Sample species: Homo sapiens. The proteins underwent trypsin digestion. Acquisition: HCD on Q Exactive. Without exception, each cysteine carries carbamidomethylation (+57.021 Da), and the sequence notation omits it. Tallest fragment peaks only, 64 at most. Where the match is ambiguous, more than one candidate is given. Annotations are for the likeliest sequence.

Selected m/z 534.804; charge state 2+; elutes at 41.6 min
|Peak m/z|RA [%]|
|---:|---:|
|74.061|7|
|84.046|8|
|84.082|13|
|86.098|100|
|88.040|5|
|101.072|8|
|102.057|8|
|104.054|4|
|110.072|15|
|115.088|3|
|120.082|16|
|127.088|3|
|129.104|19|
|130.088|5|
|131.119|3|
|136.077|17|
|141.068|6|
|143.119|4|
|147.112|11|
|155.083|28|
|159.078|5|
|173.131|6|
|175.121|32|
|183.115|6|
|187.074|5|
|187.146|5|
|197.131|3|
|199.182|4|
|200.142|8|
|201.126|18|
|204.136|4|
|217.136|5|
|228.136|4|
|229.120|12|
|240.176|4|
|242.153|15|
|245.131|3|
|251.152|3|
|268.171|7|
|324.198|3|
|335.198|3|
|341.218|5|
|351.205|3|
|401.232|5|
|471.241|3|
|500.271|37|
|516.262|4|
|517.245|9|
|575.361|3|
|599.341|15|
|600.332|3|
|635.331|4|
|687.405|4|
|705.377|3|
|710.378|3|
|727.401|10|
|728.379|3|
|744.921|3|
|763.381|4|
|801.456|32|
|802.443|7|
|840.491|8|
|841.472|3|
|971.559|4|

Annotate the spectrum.
84.046  immonium E-18
86.098  immonium L/I
101.072  immonium Q
102.057  a1
104.054  immonium M
175.121  y1
197.131  internal VP
200.142  internal QV-28
201.126  a2
228.136  internal QV
229.120  b2
242.153  internal LQ
324.198  b3-18
500.271  y4
599.341  y5
710.378  y6-17
727.401  y6
840.491  y7

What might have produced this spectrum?
EVLQVPPMR
How sure: 99%

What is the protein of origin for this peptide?
NADH dehydrogenase [ubiquinone] flavoprotein 2, mitochondrial (NDUFV2, P19404), residues 103 to 111.

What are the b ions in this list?
b2.

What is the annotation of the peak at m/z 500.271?
Ion: y4. m/z: 500.271. Corresponds to the last 4 residues (PPMR), charge 1+.